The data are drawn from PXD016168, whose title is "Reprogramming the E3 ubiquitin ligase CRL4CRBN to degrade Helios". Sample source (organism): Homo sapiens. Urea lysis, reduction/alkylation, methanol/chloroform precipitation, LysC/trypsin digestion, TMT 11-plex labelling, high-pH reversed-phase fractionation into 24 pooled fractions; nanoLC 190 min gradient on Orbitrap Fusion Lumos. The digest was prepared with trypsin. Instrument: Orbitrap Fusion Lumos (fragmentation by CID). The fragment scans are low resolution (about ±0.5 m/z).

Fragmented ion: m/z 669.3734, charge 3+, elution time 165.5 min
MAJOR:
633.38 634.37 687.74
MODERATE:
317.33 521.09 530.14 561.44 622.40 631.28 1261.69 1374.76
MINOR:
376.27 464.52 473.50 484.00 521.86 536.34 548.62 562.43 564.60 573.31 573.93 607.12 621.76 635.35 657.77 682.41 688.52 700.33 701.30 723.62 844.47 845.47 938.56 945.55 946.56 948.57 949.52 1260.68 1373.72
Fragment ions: 376.27: y1; 536.34: y2; 633.38: y3; 317.33: y3²⁺; 948.57: y6; 723.62: y11²⁺; 561.44: b3; 945.55: b7; 473.50: b7²⁺; 530.14: b8²⁺; 1260.68: b10; 631.28: b10²⁺; 1373.72: b11; 687.74: b11²⁺; 521.09: b8-H2O²⁺; 621.76: b10-H2O²⁺; 634.37: y3 13C
Candidates:
1. (tmt)-LAFPGETLSDIPC(cam)K(tmt)	99%
Elemental formula: C85[13C]8H150N18[15N]2O26S
Calculated mass: 2005.0960 Da
Precursor error: +1.2 ppm
Matched intensity: 73%
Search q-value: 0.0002
Source protein: Chromatin assembly factor 1 subunit A (CHAF1A, Q13111)
Neutral mass: 2005.098 Da
Order taken from the database: L1-F3, P4-T7, S9-D10